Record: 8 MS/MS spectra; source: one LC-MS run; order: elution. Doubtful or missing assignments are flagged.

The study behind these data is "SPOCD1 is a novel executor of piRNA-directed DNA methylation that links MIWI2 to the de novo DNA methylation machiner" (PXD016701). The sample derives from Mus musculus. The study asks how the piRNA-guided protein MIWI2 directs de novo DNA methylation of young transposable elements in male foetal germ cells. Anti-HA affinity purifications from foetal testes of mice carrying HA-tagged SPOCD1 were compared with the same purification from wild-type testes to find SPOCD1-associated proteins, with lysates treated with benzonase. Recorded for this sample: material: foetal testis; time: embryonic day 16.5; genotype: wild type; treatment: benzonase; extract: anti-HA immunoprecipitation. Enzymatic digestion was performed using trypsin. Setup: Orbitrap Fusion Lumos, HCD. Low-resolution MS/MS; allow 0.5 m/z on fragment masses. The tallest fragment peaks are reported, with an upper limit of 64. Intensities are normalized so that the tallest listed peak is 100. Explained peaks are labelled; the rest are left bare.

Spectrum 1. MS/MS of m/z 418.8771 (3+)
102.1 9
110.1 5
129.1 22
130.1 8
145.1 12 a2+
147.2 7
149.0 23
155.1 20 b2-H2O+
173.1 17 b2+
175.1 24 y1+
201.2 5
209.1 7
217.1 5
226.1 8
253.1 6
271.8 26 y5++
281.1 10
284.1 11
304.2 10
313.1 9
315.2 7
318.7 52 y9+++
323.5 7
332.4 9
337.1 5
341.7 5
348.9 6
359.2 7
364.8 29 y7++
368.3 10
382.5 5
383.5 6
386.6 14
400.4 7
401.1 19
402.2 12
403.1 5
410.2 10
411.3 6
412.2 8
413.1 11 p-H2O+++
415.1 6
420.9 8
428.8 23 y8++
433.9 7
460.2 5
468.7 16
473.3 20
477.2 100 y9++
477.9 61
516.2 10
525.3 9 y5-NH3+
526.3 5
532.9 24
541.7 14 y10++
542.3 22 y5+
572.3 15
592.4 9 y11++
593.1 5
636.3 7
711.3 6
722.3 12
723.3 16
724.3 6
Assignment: ATEPQGEPGRGR
Confidence: very high
Competing matches: none
Mods: none
Theoretical neutral mass: 1253.6113 Da
Precursor mass error: -1.4 ppm
Bond coverage: 7 of 11
Source protein: Rab11 family-interacting protein 5 (Rab11fip5, Q6ZQ33)
Location: 714-725
Residues whose order the peaks leave open: G6-E7, P8-G11

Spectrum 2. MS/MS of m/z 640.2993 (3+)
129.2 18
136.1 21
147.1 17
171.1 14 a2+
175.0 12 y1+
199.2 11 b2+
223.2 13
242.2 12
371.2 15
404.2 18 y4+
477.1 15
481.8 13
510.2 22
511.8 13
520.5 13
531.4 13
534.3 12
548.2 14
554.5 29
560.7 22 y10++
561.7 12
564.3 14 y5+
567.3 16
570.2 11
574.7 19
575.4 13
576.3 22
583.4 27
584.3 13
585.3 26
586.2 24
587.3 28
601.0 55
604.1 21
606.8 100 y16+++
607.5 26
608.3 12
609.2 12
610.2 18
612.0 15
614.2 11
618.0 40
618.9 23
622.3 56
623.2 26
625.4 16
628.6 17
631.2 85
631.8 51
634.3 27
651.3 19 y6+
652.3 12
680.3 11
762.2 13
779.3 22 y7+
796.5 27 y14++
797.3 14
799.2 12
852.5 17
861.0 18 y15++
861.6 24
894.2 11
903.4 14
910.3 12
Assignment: TPEETKLPEDQSC[+57.0215]SAAR
Confidence: high
Competing matches: none
Mods: carbamidomethylation on C13
Theoretical neutral mass: 1917.8738 Da
Precursor mass error: +1.2 ppm
Bond coverage: 9 of 16
Residues whose order the peaks leave open: E4-L7, P8-D10, S14-A16

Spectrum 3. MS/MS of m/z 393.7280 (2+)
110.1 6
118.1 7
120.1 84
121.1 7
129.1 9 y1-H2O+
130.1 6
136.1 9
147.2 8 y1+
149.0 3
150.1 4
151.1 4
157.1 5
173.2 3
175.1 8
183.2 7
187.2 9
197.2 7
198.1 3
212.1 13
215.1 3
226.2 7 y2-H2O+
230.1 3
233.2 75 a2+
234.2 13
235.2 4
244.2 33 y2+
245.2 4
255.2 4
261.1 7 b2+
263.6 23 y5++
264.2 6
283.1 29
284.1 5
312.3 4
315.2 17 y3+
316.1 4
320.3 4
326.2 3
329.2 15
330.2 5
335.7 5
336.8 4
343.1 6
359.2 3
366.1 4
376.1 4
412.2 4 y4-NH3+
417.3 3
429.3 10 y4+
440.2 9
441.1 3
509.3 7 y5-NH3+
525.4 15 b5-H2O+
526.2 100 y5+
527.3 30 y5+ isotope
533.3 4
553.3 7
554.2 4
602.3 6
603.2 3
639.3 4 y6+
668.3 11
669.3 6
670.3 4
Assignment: FLPNAPK
Confidence: high
Competing matches: none
Mods: none
Theoretical neutral mass: 785.4436 Da
Precursor mass error: -2.7 ppm
Bond coverage: 6 of 6
Source protein: ATP-dependent RNA helicase DDX1 (Ddx1, Q91VR5)
Location: 282-288
Residues whose order the peaks leave open: none

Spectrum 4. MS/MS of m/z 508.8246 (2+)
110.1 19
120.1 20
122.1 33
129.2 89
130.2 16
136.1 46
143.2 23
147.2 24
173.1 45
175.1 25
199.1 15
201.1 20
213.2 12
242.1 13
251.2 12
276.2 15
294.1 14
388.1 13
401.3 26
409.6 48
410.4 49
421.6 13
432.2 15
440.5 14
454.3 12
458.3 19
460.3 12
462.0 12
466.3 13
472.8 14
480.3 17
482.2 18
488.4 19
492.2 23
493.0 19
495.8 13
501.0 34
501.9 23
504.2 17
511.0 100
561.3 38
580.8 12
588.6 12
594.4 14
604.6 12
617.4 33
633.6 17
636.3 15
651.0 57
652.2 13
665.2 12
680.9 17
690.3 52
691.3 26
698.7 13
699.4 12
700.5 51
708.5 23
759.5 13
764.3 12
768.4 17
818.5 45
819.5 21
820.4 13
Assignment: no reliable match

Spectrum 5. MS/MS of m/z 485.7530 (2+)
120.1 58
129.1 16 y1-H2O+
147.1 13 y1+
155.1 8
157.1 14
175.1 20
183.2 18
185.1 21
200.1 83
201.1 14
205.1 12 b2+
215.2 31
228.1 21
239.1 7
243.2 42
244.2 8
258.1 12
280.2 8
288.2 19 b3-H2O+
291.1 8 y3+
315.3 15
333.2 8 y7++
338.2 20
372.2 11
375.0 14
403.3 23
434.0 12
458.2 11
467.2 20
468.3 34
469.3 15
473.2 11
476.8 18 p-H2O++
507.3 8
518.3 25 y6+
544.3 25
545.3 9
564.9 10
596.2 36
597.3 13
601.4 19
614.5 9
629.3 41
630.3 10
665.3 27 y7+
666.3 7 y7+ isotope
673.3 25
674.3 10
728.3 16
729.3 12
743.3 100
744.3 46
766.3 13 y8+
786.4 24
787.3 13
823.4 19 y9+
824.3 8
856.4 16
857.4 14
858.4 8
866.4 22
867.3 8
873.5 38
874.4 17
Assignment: FGTFGGLGSK
Confidence: high
Competing matches: none
Mods: none
Theoretical neutral mass: 969.4920 Da
Precursor mass error: -0.5 ppm
Bond coverage: 6 of 9
Source protein: AHNAK nucleoprotein (Ahnak, E9Q616)
Location: 5588-5597
Residues whose order the peaks leave open: G5-L7, G8-S9

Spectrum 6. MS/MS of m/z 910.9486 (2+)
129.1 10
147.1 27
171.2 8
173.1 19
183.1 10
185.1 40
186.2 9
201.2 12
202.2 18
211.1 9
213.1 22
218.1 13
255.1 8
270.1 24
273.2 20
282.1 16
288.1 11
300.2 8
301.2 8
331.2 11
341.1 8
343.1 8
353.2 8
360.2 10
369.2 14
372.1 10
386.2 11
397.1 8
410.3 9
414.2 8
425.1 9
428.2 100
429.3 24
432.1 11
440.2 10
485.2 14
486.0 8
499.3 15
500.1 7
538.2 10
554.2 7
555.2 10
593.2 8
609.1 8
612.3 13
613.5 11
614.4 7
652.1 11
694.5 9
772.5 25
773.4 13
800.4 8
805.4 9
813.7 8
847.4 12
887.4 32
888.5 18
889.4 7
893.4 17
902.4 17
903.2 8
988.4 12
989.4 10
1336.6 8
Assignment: no peptide assigned

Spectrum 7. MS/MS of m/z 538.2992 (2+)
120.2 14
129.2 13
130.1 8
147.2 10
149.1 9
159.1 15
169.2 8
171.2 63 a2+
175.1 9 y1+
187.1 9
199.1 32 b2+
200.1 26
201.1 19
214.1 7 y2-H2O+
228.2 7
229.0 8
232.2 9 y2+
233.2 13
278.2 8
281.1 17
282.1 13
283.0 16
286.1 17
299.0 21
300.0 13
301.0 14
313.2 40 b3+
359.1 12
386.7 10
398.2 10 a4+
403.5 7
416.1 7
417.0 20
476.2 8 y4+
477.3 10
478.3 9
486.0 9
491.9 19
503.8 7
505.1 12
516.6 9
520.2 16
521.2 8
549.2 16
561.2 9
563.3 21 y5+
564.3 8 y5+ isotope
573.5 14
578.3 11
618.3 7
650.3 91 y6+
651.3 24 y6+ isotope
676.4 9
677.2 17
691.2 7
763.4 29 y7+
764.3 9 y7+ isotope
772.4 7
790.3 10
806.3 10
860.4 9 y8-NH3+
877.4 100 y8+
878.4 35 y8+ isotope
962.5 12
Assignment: VVNISSMLGR
Confidence: high
Competing matches: none
Mods: none
Theoretical neutral mass: 1074.5856 Da
Precursor mass error: -1.6 ppm
Bond coverage: 7 of 9
Source protein: D-beta-hydroxybutyrate dehydrogenase, mitochondrial (Bdh1, Q80XN0)
Location: 190-199
Residues whose order the peaks leave open: M7-L8

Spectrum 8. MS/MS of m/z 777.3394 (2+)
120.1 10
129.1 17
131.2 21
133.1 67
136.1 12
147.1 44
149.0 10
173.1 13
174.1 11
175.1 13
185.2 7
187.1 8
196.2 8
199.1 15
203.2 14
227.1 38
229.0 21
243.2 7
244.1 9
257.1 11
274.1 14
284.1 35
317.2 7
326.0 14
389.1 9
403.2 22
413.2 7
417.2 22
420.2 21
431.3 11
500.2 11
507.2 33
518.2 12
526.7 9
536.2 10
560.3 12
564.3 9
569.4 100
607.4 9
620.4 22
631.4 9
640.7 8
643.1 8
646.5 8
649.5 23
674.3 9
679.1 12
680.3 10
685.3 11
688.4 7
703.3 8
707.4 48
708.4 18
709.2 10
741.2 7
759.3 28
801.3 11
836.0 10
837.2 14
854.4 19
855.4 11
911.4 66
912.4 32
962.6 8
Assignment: unassigned